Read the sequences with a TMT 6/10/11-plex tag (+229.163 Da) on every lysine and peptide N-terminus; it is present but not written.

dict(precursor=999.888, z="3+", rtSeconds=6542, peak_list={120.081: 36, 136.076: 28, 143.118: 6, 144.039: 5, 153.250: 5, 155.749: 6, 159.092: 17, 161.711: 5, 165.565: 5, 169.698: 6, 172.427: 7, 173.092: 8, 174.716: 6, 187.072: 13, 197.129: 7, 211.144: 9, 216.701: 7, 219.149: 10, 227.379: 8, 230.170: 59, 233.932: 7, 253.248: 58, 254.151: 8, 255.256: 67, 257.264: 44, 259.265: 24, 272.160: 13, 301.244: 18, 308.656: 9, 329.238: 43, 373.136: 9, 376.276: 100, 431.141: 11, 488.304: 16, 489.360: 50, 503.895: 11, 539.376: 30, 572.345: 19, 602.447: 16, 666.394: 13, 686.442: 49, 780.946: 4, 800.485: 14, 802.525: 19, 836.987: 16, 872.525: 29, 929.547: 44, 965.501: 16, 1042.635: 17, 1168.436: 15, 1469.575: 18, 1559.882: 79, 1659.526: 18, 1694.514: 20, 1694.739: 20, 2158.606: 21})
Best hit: VPLFWGITADGYVVFADDAELLK (0.90)
Elemental formula: C138[13C]8H219N27[15N]2O38
Protein's organism: Pisum sativum
Order taken from the database: P2-L3, T8-D18, A19-E20
Fragment matches: 376.276 y1, 230.170 whole tag, 489.360 y2, 686.442 b4, 929.547 b6, 329.238 b1, 120.081 imm F, 539.376 b3, 872.525 b5, 136.076 imm Y, 802.525 y5, 301.244 a1, 1042.635 b7, 159.092 imm W, 602.447 y3, 187.072 int(AD), 272.160 int(GIT), 431.141 int(DDAE), 211.144 int(PL), 373.136 int(ADDA), 254.151 int(GIT-H2O), 173.092 int(TA)

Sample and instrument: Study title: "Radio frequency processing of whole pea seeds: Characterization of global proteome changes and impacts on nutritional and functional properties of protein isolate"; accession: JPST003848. Organism: Lathyrus oleraceus subsp. oleraceus. The sample: material: seed protein isolate. Protein digestion was performed with trypsin. The mass spectrometer was Q Exactive.